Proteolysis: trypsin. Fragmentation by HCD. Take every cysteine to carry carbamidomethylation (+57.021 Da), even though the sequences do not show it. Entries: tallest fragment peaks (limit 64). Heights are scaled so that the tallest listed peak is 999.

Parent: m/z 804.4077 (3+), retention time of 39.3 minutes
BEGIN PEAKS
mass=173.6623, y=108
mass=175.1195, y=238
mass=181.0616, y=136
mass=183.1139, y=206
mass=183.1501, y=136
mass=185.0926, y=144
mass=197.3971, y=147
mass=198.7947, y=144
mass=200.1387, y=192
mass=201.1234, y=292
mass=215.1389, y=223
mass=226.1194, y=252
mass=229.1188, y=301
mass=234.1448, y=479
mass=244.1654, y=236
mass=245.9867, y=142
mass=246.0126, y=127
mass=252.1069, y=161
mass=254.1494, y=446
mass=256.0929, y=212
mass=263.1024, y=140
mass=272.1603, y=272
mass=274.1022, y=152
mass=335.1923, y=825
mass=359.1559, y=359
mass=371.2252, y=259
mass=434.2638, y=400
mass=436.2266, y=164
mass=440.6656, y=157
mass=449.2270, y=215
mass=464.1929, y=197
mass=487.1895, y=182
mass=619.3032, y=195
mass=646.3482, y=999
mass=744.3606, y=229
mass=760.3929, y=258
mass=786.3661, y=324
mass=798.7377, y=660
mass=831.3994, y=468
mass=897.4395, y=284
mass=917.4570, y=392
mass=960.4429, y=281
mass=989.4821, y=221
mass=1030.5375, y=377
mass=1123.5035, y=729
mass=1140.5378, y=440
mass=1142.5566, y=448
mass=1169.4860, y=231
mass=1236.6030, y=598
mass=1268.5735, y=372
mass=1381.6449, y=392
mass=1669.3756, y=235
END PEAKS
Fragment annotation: 234.1448 -> y2; 335.1923 -> y3; 434.2638 -> y4; 646.3482 -> y6; 760.3929 -> y7; 897.4395 -> y8; 449.2270 -> y8^2; 1140.5378 -> y10; 1268.5735 -> y11; 1381.6449 -> y12; 359.1559 -> b3; 917.4570 -> b9; 1030.5375 -> b10; 989.4821 -> b18^2; 1123.5035 -> y10-NH3; 226.1194 -> b2-H2O; 786.3661 -> b8-H2O; 798.7377 -> precursor-NH3^3; 183.1139 -> VT-H2O internal; 201.1234 -> VT internal; 215.1389 -> TL internal; 252.1069 -> HN internal
Likeliest peptide: KDDTTAATLLLQNEHNPDVTSK 99%
Modified residues: none; Share of listed intensity explained: 56%; Cleavages seen: 11 of 21; Precursor neutral mass: 2410.201 Da; Residues the ladder does not order: K1-D3, T4-L9, N13-E14, P17-D18, S21-K22